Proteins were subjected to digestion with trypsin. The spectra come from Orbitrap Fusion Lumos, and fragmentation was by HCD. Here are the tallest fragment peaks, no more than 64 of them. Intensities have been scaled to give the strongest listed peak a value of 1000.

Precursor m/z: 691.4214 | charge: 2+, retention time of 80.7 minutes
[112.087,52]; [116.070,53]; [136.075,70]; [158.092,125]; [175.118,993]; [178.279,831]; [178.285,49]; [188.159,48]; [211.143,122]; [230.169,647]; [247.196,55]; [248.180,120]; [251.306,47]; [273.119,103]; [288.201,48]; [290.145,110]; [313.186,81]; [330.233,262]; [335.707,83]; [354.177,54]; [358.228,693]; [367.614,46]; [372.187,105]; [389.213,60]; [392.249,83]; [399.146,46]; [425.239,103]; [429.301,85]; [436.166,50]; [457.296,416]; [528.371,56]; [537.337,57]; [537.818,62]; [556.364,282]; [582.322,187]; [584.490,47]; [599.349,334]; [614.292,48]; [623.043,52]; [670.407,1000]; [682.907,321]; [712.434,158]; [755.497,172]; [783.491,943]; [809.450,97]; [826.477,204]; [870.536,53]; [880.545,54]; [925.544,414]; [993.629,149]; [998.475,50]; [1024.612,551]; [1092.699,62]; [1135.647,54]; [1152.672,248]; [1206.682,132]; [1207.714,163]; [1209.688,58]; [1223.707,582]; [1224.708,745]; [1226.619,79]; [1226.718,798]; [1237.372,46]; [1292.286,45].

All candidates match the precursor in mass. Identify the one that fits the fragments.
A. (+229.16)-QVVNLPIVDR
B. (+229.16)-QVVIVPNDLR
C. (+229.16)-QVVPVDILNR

Answer: A
b and y ions with a match: 17 for A, 9 for B and 8 for C.

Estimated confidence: 99%
Labelled peaks:
mz,ion
175.118,y1
290.145,y2
389.213,y3
599.349,y5
712.434,y6
826.477,y7
925.544,y8
1024.612,y9
358.228,b1
457.296,b2
556.364,b3
670.407,b4
783.491,b5
880.545,b6
993.629,b7
1092.699,b8
1207.714,b9
158.092,y1-NH3
273.119,y2-NH3
372.187,y3-NH3
582.322,y5-NH3
809.450,y7-NH3
330.233,a1
429.301,a2
528.371,a3
755.497,a5
682.907,parent-NH3²⁺
211.143,int(LP)
313.186,int(VVN)
425.239,int(PIVD)
112.087,imm(R-NH3)
230.169,intact tag